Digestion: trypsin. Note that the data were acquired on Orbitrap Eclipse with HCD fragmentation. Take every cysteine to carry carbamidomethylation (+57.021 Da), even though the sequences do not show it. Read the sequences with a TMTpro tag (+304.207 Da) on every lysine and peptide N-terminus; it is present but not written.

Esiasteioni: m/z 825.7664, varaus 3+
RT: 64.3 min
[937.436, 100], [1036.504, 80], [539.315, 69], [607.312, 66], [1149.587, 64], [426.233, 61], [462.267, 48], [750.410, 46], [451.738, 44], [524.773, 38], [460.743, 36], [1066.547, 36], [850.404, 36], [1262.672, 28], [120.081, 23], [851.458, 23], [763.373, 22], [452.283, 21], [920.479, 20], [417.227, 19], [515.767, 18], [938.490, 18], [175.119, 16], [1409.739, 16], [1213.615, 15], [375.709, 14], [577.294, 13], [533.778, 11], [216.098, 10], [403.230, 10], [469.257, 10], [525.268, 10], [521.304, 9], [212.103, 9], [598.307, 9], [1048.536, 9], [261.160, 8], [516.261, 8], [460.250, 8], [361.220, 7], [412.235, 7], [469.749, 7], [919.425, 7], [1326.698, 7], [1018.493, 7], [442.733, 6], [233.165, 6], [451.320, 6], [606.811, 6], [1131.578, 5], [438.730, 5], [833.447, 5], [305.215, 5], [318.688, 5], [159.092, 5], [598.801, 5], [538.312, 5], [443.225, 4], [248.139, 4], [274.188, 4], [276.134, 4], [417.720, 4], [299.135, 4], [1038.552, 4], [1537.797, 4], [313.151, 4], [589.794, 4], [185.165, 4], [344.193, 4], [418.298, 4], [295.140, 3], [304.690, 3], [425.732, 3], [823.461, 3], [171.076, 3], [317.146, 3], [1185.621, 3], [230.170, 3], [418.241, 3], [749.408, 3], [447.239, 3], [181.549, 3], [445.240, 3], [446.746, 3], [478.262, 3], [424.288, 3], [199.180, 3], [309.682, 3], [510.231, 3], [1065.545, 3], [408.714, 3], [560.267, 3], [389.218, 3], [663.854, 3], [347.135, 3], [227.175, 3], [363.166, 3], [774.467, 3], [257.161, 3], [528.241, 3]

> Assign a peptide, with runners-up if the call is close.
FSPNTSQFLLVSSWDTSVR
Match confidence: 99%

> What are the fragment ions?
y8 = 937.436, y9 = 1036.504, b2 = 539.315, y10 = 1149.587, y4 = 462.267, b4 = 750.410, b7 = 1066.547, y7 = 850.404, y11 = 1262.672, immonium F = 120.081, b5 = 851.458, y6 = 763.373, b1 = 452.283, b6 = 938.490, y1 = 175.119, y12 = 1409.739, b8 = 1213.615, y5 = 577.294, int(NT) = 216.098, b2-H2O = 521.304, int(PN) = 212.103, b7-H2O = 1048.536, int(FL) = 261.160, y3 = 361.220, y8-H2O = 919.425, b9 = 1326.698, y9-H2O = 1018.493, int(FL-CO) = 233.165, y10-H2O = 1131.578, b5-H2O = 833.447, cleaved tag = 305.215, immonium W = 159.092, int(QF-CO) = 248.139, y2 = 274.188, int(QF) = 276.134, int(SPN) = 299.135, a7 = 1038.552, y13 = 1537.797, int(PNT) = 313.151, y3-NH3 = 344.193, int(PNT-H2O) = 295.140, a5 = 823.461, int(TSQ) = 317.146, a8 = 1185.621, y4-NH3 = 445.240, a1 = 424.288, int(LL-CO) = 199.180, y5-NH3 = 560.267, int(QFL) = 389.218, int(LL) = 227.175, int(SQF) = 363.166, y2-NH3 = 257.161, int(PNTSQ) = 528.241

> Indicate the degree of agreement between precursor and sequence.
Calculation gives m/z 825.7662, hence an error of +0.3 ppm.

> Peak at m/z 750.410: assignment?
The signal at m/z 750.410 corresponds to b4, namely the first 4 residues (FSPN), charge 1+.